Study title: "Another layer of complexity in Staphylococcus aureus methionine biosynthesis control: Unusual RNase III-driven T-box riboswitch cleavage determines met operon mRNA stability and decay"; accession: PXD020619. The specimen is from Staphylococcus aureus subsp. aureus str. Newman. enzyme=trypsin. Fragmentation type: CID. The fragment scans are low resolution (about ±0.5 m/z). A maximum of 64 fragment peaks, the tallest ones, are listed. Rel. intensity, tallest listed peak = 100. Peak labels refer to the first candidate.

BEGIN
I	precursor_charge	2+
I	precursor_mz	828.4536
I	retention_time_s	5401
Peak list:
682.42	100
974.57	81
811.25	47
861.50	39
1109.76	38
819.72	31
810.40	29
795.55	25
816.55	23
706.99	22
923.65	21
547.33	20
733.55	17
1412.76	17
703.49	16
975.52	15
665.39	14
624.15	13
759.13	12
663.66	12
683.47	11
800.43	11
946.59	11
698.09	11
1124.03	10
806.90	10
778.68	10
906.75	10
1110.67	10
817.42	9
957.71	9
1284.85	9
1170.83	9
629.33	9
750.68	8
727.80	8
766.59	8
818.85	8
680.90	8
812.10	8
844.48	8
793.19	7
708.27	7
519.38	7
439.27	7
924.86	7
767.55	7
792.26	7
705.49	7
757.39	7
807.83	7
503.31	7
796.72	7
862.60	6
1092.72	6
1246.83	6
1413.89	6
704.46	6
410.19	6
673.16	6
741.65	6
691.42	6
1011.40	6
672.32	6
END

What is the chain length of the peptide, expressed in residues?
14 residues in total.

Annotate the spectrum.
682.42 y6, 795.55 y7 +I, 923.65 y8 +Q, 1109.76 y9 +W, 1246.83 y10 +H, 624.15 y10^2, 680.90 y11^2 +N, 759.13 y13^2 +GV, 410.19 b4, 547.33 b5 +H, 733.55 b6 +W, 861.50 b7 +Q, 974.57 b8 +I, 1170.83 b10 +PV, 1284.85 b11 +N, 1412.76 b12 +Q, 706.99 b12^2, 665.39 y6-NH3, 1092.72 y9-NH3, 844.48 b7-NH3, 519.38 a5, 705.49 a6, 946.59 a8, 819.72 precursor-H2O^2, 683.47 y6 iso1, 796.72 y7 iso1, 862.60 b7 iso1, 975.52 b8 iso1, 1110.67 y9 iso1, 1413.89 b12 iso1

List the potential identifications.
(+26.02)-LGVNHWQIPVNQPK (strong)

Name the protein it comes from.
Catalase-like protein (katB, Q9L4S2), residues 347 to 360; it is shared, with other genes numbering 8.

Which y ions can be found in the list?
y6, y7, y8, y9, y10, y11 and y13.